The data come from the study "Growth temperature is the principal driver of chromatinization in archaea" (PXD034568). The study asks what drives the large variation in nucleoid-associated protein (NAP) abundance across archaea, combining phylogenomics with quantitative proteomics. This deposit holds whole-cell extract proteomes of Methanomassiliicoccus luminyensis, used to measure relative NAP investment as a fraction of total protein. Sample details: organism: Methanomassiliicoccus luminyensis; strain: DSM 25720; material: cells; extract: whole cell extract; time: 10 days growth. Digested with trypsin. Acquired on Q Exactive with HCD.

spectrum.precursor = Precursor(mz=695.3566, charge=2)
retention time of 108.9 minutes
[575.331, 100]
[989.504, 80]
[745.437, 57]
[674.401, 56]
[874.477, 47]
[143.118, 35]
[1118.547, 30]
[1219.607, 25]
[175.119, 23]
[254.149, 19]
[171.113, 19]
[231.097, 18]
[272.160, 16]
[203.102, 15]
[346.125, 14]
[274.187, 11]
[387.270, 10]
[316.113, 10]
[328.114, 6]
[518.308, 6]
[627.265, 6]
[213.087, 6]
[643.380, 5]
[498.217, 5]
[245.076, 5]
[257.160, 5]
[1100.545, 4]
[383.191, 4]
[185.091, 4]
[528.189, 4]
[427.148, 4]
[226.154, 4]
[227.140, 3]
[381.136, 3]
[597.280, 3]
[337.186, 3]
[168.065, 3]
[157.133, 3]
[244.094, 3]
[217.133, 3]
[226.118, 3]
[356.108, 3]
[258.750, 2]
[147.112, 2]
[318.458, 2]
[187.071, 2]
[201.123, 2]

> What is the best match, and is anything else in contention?
1. GLTEDEAVGMIVR | near certain

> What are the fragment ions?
[(143.12, "a2"), (171.11, "b2"), (175.12, "y1"), (203.10, "internal-TE-CO"), (213.09, "internal-TE-H2O"), (231.10, "internal-TE"), (245.08, "internal-ED"), (254.15, "b3-H2O"), (257.16, "y2-NH3"), (272.16, "b3"), (274.19, "y2"), (316.11, "internal-DEA"), (328.11, "internal-TED-H2O"), (346.13, "internal-TED"), (383.19, "b4-H2O"), (387.27, "y3"), (498.22, "b5-H2O"), (518.31, "y4"), (575.33, "y5"), (627.27, "b6-H2O"), (674.40, "y6"), (745.44, "y7"), (874.48, "y8"), (989.50, "y9"), (1100.55, "y10-H2O"), (1118.55, "y10"), (1219.61, "y11")]

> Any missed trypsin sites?
No missed cleavages.

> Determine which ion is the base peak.
The ion at m/z 575.331 is y5, corresponding to the last 5 residues (GMIVR), charge 1+.